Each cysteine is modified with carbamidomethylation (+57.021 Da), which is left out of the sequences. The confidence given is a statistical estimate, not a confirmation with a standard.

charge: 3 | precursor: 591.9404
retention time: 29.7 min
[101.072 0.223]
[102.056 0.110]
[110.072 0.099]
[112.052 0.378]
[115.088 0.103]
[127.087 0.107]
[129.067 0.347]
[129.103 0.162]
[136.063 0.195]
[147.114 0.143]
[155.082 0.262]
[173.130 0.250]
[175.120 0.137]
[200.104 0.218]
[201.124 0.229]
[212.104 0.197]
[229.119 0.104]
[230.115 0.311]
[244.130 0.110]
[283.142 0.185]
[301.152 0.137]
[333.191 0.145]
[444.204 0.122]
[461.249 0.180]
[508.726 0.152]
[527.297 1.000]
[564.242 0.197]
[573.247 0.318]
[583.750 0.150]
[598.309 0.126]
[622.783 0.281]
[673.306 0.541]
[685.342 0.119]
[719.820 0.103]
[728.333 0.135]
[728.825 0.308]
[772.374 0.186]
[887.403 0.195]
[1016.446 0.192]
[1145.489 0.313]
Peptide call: AGATQTVEQ(deam)DSSHQTGR
How sure: 99%
Molecular formula: C69H112N24O31
Backbone bonds with an ion: 14 of 16
Species: Homo sapiens
Fragment matches:
mz,ion
101.072,a2
102.056,E immonium
110.072,H immonium
129.067,b2
173.130,internal TV-CO
175.120,y1
200.104,b3
201.124,internal TV
212.104,internal TQ-H2O
229.119,internal VE
230.115,internal TQ
283.142,b4-H2O
301.152,b4
333.191,y3
444.204,y8 2+
461.249,y4
508.726,y9 2+
564.242,y10-H2O 2+
573.247,y10 2+
598.309,y5
622.783,y11 2+
673.306,y12 2+
685.342,y6
728.333,y13-H2O 2+
728.825,y13-NH3 2+
772.374,y7
887.403,prec 2+
1016.446,y9
1145.489,y10

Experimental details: Organism: Homo sapiens. Sample conditions: material: saliva; clinical group: healthy; fraction: 5. Which fragmentation method? HCD.